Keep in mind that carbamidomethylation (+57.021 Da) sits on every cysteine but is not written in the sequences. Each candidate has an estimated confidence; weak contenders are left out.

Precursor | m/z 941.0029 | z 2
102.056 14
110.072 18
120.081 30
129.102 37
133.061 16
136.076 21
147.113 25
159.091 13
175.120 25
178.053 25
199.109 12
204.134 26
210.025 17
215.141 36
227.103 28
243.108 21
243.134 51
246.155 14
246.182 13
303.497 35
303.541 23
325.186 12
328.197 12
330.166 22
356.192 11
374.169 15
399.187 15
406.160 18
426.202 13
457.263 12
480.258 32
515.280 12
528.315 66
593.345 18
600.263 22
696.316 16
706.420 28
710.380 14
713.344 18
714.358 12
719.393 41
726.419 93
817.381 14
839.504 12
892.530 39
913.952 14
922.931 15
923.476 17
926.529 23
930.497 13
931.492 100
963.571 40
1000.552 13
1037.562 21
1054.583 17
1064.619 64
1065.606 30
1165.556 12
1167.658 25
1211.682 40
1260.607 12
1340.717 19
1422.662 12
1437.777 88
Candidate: unassigned
Precursor neutral mass: 1879.991 Da

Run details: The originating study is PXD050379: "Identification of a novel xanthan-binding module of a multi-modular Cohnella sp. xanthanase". The sample was sourced from Cohnella sp. Experimental condition: strain: 56 VKM B-36720; genome: JAZDQE000000000; material: culture supernatant (secretome); extract: in-gel tryptic digest. Enzymatic digestion was performed using trypsin. Spectra were recorded on Q Exactive HF using HCD fragmentation.